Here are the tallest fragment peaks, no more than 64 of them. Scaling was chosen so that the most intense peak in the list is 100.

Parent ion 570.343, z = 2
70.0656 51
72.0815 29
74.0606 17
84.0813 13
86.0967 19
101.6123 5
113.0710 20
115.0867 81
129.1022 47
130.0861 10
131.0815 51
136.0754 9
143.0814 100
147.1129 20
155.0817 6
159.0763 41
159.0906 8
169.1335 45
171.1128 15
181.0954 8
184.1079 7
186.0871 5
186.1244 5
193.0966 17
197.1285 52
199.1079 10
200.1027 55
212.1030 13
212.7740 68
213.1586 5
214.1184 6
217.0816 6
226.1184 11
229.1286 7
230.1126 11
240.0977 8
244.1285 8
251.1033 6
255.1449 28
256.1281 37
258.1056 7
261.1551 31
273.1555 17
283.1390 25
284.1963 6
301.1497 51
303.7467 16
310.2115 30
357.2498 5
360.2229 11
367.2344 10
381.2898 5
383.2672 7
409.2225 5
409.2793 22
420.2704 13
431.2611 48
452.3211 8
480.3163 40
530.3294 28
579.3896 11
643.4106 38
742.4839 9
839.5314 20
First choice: AAGTPVIVAVNK (very high)
Modified residues: none
Share of listed intensity explained: 81%
Cleavages seen: 10 of 11
Taxon: Fructobacillus tropaeoli
Neutral mass: 1138.671 Da
Fragment annotation: 70.0656 imm(P) | 72.0815 imm(V) | 74.0606 imm(T) | 84.0813 imm(K-NH3) | 86.0967 imm(L/I) | 115.0867 a2 | 129.1022 y1-H2O | 130.0861 y1-NH3 | 131.0815 GT-CO internal | 143.0814 b2 | 147.1129 y1 | 159.0763 GT internal | 169.1335 PV-CO internal | 171.1128 VA internal | 181.0954 TP-H2O internal | 186.1244 VN-CO internal | 197.1285 PV internal | 199.1079 TP internal | 200.1027 b3 | 212.1030 AGT-H2O internal | 213.1586 VI internal | 214.1184 VN internal | 230.1126 AGT internal | 244.1285 y2-NH3 | 256.1281 GTP internal | 261.1551 y2 | 273.1555 a4 | 283.1390 b4-H2O | 284.1963 IVA internal | 301.1497 b4 | 310.2115 PVI internal | 360.2229 y3 | 383.2672 VIVA internal | 409.2793 PVIV internal | 420.2704 y8++ | 431.2611 y4 | 480.3163 PVIVA internal | 530.3294 y5 | 579.3896 PVIVAV internal | 643.4106 y6 | 742.4839 y7 | 839.5314 y8

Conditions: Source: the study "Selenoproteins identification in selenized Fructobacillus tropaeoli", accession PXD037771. Taxonomy: Fructobacillus tropaeoli. Experimental condition: strain: CRL 2034; material: cell-free extract; medium: MRSf; time: 24 h growth; extract: size-exclusion chromatography selenium peak fraction, trypsin digest. Proteolysis: trypsin. Note that the data were acquired on Q Exactive HF with HCD fragmentation.